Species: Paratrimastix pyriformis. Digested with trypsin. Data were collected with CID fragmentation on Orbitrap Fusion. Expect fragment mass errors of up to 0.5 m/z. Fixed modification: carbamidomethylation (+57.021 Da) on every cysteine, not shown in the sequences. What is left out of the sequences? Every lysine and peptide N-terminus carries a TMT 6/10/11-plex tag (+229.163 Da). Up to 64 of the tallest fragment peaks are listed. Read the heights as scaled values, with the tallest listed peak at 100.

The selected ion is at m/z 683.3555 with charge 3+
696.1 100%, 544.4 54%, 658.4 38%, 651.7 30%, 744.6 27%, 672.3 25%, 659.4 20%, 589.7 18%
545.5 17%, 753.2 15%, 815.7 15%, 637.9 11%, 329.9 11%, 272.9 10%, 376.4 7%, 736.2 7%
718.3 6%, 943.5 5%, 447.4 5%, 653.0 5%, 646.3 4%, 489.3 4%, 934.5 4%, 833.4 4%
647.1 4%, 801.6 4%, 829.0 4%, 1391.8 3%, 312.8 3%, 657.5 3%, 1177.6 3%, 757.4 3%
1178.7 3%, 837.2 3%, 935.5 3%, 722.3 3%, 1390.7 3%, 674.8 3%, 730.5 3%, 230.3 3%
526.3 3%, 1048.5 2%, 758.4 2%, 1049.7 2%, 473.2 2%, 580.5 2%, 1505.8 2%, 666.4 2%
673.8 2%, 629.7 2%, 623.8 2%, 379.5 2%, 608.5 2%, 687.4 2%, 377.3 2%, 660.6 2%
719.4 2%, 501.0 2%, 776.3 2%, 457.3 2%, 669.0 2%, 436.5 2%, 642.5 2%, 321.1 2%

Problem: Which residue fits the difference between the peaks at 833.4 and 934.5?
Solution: Here the gap is 101.1, a match for threonine (T) with its residue mass of 101.0.

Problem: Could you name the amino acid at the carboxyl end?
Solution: K = lysine.

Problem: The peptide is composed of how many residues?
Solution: 14 residues.

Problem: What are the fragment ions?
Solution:
272.9 → y3++
329.9 → y4++
376.4 → y1
377.3 → y1 iso1
379.5 → y5++
447.4 → y2
489.3 → b2
544.4 → y3
545.5 → y3 iso1
589.7 → b8++
646.3 → b9++
658.4 → y4
659.4 → y4 iso1
696.1 → b10++
718.3 → b4
719.4 → b4 iso1
753.2 → b11++
757.4 → y5
801.6 → b12++
833.4 → b5
837.2 → b13++
934.5 → b6
935.5 → b6 iso1
1048.5 → b7
1177.6 → b8
1178.7 → b8 iso1
1390.7 → b10

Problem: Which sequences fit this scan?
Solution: CVTQDTNENVNPAK - confident

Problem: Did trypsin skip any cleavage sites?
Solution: Missed cleavages: none.